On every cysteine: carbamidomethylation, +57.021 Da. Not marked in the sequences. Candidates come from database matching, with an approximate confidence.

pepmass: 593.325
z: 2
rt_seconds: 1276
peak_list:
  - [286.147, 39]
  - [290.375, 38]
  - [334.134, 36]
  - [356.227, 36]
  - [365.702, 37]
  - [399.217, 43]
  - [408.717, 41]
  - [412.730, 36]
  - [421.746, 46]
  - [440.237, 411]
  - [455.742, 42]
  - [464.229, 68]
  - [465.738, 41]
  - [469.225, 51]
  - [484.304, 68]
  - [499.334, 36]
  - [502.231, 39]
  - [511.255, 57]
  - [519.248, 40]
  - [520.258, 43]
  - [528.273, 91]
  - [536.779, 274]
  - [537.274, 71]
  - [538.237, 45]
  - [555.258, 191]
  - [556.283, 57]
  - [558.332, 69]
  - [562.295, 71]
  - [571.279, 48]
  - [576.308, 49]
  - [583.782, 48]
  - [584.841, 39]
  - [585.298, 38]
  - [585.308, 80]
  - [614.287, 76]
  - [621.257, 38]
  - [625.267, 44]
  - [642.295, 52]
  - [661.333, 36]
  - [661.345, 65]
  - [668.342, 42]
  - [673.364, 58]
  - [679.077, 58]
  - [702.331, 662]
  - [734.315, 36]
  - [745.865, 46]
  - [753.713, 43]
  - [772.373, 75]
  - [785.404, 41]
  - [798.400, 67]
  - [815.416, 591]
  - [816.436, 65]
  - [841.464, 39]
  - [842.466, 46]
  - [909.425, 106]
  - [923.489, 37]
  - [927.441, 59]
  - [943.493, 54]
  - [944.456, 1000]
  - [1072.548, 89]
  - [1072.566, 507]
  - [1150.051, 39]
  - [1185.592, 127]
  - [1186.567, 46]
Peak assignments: {"y2-NH3": 286.147, "y3": 440.237, "y8-NH3(2+)": 528.273, "y8(2+)": 536.779, "y4-NH3": 538.237, "y4": 555.258, "y5": 702.331, "y6": 815.416, "y7-NH3": 927.441, "y7": 944.456, "y8": 1072.548}
Likeliest peptide: IKEIFDHQR
Posterior probability: 0.99
Molecular formula: C53H84N16O15 | Intensity explained: 52% | Bond coverage: 6 of 8 | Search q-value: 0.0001 | From protein: Pantothenate synthetase (panC, A0A3M7TJQ2) | Protein's organism: Chryseobacterium nematophagum | Measured neutral mass: 1184.635 Da | Order not fixed by the main ion series: H7-R9

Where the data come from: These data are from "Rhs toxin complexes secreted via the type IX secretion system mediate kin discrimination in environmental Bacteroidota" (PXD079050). The origin of the sample is Chryseobacterium nematophagum. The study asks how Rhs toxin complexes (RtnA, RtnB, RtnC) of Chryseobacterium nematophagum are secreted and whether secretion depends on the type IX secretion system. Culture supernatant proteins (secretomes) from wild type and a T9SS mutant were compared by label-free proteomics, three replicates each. Recorded for this sample: material: culture supernatant (secreted proteins); genotype: wild type; time: overnight culture; extract: TCA precipitation. The proteins underwent trypsin digestion. These spectra were measured on timsTOF HT.